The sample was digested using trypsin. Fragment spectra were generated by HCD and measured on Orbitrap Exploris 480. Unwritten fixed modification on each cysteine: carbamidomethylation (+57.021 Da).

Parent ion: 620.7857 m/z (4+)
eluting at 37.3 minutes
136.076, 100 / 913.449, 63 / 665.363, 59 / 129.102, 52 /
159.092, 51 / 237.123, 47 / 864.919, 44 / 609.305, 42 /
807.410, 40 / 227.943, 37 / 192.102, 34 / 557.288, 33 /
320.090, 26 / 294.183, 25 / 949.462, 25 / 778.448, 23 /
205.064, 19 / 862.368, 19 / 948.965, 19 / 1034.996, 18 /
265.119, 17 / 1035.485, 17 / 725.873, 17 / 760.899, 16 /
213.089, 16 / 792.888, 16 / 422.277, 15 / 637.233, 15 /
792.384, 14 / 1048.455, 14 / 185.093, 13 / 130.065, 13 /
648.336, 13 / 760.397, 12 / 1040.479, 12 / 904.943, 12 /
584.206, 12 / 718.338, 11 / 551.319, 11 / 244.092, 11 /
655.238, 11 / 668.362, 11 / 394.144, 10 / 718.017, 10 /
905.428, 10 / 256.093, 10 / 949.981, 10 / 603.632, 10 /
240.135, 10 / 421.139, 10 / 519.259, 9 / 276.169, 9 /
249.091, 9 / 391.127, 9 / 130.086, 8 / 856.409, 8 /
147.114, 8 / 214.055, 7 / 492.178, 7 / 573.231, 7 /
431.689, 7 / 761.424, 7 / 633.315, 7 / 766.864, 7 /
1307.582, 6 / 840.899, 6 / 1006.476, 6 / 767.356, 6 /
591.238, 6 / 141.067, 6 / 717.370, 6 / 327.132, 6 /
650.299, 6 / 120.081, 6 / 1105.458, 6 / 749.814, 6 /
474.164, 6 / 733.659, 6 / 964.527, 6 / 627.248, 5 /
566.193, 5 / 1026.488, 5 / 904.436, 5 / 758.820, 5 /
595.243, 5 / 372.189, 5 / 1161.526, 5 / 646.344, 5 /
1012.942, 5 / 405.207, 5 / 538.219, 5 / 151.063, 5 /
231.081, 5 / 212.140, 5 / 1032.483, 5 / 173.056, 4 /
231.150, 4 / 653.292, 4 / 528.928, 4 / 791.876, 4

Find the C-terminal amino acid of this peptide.
Lysine, K.

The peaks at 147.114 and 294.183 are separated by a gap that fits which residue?
The step is 147.069; phenylalanine (F) has residue mass 147.068 and matches it.

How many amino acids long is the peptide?
It has 20 residues.

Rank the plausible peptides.
YTM(ox)GDAPDYDRSQWLNEKFK - very strong

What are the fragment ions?
147.114: y1 +K | 294.183: y2 +F | 422.277: y3 +K | 551.319: y4 +E | 665.363: y5 +N | 778.448: y6 +L | 964.527: y7 +W | 668.362: y10++ +RSQ | 725.873: y11++ +D | 807.410: y12++ +Y | 864.919: y13++ +D | 913.449: y14++ +P | 609.305: y14+++ | 948.965: y15++ +A | 1006.476: y16++ +D | 1034.996: y17++ +G | 265.119: b2 +YT | 584.206: b5 +M(ox)GD | 655.238: b6 +A | 129.102: y1-H2O | 130.086: y1-NH3 | 276.169: y2-H2O | 648.336: y5-NH3 | 761.424: y6-NH3 | 717.370: y11-NH3++ | 856.409: y13-NH3++ | 904.436: y14-H2O++ | 904.943: y14-NH3++ | 1026.488: y17-NH3++ | 394.144: b3-H2O | 566.193: b5-H2O | 591.238: b6-CH4SO | 637.233: b6-H2O | 237.123: a2 | 627.248: a6 | 173.056: GD internal | 185.093: PD-CO internal | 205.064: M(ox)G internal | 213.089: PD internal | 231.081: TM(ox)-H2O internal | 244.092: NE internal | 249.091: TM(ox) internal | 320.090: M(ox)GD internal | 372.189: NEK internal | 391.127: M(ox)GDA internal | 421.139: TM(ox)GD internal | 519.259: NEKF internal | 120.081: immonium F | 136.076: immonium Y | 159.092: immonium W | 949.462: y15++ isotope

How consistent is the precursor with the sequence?
Since the calculated m/z is 620.7851, the error works out to +0.9 ppm.